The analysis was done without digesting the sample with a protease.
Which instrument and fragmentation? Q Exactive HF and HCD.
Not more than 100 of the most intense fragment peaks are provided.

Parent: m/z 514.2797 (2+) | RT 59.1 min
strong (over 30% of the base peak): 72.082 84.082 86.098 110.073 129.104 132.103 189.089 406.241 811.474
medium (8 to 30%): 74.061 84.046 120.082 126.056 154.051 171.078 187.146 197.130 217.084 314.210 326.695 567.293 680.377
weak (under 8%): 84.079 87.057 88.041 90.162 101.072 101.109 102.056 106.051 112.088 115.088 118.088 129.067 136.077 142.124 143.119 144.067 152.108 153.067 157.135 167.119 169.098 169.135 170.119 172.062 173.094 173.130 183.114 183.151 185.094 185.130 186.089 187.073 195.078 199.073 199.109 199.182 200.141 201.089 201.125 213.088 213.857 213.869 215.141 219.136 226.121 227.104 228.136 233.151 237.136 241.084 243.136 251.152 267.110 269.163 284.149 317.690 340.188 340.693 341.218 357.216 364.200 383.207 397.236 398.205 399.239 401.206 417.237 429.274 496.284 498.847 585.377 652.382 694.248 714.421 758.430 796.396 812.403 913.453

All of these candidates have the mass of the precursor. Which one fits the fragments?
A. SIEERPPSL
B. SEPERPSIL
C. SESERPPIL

Choose B, SEPERPSIL. For the b and y ions, the match counts are 3 for A, 7 for B and 4 for C.

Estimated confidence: almost certain
Annotation: imm. E-H2O = 84.046; imm. L/I = 86.098; imm. E = 102.056; imm. R-NH3 = 112.088; y1+ = 132.103; internal-SI-CO = 173.130; internal-SI-H2O = 183.114; internal-PS = 185.094; a2+ = 189.089; b2-H2O+ = 199.073; internal-EP-CO = 199.109; internal-SI = 201.125; b2+ = 217.084; internal-EP = 227.104; y3-H2O+ = 314.210; internal-PER = 383.207; y7-H2O++ = 397.236; y7++ = 406.241; y4+ = 429.274; internal-PERPS = 567.293; y5+ = 585.377; internal-PERPSI = 680.377; y6+ = 714.421; y7+ = 811.474